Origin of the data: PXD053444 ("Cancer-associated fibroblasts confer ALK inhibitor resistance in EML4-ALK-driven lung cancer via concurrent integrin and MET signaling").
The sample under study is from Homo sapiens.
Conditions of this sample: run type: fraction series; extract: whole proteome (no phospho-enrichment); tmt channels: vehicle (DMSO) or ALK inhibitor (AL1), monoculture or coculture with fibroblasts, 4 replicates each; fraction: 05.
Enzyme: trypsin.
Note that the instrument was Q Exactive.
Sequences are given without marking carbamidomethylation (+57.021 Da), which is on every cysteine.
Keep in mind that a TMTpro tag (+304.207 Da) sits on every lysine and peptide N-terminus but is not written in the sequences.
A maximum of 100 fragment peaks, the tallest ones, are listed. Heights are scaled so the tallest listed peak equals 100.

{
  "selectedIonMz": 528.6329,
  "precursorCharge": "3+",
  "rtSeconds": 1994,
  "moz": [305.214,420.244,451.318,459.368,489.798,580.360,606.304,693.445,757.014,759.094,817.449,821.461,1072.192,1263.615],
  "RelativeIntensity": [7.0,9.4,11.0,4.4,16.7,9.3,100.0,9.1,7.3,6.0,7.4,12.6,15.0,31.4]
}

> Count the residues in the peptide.
It contains 8 residues.

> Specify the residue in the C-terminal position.
K, that is, lysine.

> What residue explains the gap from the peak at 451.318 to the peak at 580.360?
Gap 129.042: glutamate (E), residue mass 129.043.

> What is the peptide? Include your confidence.
- DADERIEK: 98%

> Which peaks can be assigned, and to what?
305.214: tag ion | 420.244: b1 | 451.318: y1 | 489.798: y5(2+) | 580.360: y2 | 606.304: b3 | 693.445: y3

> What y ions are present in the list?
y1, y2, y3 and y5.

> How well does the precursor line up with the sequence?
Theoretical m/z 528.6343; mass error -2.7 ppm.